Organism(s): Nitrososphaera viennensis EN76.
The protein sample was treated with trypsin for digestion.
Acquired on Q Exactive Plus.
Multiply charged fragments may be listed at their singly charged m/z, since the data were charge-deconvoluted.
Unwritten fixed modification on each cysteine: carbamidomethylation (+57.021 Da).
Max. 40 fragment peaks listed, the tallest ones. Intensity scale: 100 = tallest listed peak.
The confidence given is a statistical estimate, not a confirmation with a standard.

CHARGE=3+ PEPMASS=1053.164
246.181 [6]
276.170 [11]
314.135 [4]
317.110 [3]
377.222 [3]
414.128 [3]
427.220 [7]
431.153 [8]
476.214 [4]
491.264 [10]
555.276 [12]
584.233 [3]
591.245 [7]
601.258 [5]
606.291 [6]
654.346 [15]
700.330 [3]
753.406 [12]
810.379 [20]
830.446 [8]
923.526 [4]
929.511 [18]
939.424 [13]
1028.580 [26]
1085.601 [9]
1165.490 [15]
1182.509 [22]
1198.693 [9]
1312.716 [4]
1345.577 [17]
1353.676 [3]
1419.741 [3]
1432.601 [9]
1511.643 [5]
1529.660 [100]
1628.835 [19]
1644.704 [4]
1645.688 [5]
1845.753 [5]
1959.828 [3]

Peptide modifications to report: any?
Modifications to report: none.

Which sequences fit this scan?
FKPSELQVVGINSNDPSYQDEGFDNMVK, probability 0.99

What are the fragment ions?
1529.660 y13, 1028.580 b9, 1182.509 y10, 810.379 y7, 1628.835 b15, 929.511 b8, 1345.577 y11, 1165.490 y10-NH3, 654.346 int(PSELQV), 939.424 y8, 555.276 int(PSELQ), 276.170 b2, 491.264 y4, 1085.601 b10, 1198.693 b11, 1432.601 y12, 431.153 int(NSND), 830.446 b7, 427.220 int(PSEL), 591.245 int(PSYQD), 606.291 y5, 246.181 y2, 1511.643 y13-H2O, 1845.753 y16, 1312.716 b12, 1644.704 y14, 476.214 int(PSYQ), 314.135 int(PSE), 377.222 y3, 317.110 int(SND), 1959.828 y17

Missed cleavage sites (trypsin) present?
No missed cleavages.

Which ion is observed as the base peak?
The peak at m/z 1529.660 belongs to y13, i.e. the last 13 residues (PSYQDEGFDNMVK), charge 1+.